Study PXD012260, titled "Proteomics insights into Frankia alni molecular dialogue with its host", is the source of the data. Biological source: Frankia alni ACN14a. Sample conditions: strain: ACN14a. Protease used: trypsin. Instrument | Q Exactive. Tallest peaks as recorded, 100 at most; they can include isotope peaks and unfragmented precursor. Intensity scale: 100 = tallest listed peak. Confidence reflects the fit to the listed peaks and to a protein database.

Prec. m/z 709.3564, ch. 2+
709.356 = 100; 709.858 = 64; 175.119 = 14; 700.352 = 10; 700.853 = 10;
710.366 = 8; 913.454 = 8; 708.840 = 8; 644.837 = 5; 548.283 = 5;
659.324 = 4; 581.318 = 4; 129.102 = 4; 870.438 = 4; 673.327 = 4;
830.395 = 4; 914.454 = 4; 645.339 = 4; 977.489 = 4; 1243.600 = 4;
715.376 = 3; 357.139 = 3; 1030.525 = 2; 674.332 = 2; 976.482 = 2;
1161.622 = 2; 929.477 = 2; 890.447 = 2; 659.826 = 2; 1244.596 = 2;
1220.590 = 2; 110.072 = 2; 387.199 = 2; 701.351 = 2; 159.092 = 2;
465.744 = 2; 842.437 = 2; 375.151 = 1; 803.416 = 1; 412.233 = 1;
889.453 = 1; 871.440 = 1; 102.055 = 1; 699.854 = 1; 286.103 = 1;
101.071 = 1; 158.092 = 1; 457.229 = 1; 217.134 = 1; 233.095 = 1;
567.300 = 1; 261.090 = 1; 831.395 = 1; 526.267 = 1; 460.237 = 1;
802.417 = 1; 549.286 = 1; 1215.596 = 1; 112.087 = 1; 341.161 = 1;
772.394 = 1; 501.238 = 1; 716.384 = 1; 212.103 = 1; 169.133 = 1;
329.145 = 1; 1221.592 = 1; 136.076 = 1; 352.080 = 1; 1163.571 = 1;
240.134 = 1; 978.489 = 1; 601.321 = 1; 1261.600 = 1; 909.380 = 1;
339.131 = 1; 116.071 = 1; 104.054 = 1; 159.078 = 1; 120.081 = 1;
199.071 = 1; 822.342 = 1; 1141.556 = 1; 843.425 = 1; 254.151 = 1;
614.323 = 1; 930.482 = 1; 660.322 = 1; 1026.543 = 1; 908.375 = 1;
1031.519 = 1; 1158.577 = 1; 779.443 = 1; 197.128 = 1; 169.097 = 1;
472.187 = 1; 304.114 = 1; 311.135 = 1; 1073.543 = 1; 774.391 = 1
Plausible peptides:
- ESSALPREPFER, probability 0.99
Monoisotopic mass: 1416.6997 Da
Mass error: -1.1 ppm
Explained intensity: 73%
Backbone bonds with an ion: 7 of 11
Protein match: PemK-like protein (FRAAL0833, Q0RSG1)
Species: Frankia alni
Precursor neutral mass: 1416.698 Da
Annotated peaks:
m/z 102.055: a1
m/z 112.087: imm R-NH3
m/z 120.081: imm F
m/z 158.092: y1-NH3
m/z 159.078: SA internal
m/z 175.119: y1
m/z 199.071: b2-H2O
m/z 286.103: b3-H2O
m/z 304.114: b3
m/z 357.139: b4-H2O
m/z 375.151: b4
m/z 457.229: y7-NH3^2
m/z 465.744: y7^2
m/z 548.283: y4
m/z 549.286: y4 13C
m/z 601.321: y10^2
m/z 644.837: y11^2
m/z 645.339: y11^2 13C
m/z 700.352: precursor-H2O^2
m/z 700.853: precursor-H2O^2 13C
m/z 701.351: precursor-H2O^2 13C2
m/z 709.356: precursor^2
m/z 709.858: precursor^2 13C
m/z 710.366: precursor^2 13C2
m/z 842.437: a8
m/z 870.438: b8
m/z 871.440: b8 13C
m/z 913.454: y7-NH3
m/z 914.454: y7-NH3 13C
m/z 1026.543: y8-NH3
m/z 1215.596: a11
m/z 1243.600: b11
m/z 1244.596: b11 13C
Probable second peptide in the scan: MEQTVDTLNPDR, charge 2, m/z 709.83; its peaks: b2 261.090, y3 387.199, y5 614.323, y6 715.376, y8 929.477, y9 1030.525, y10 1158.577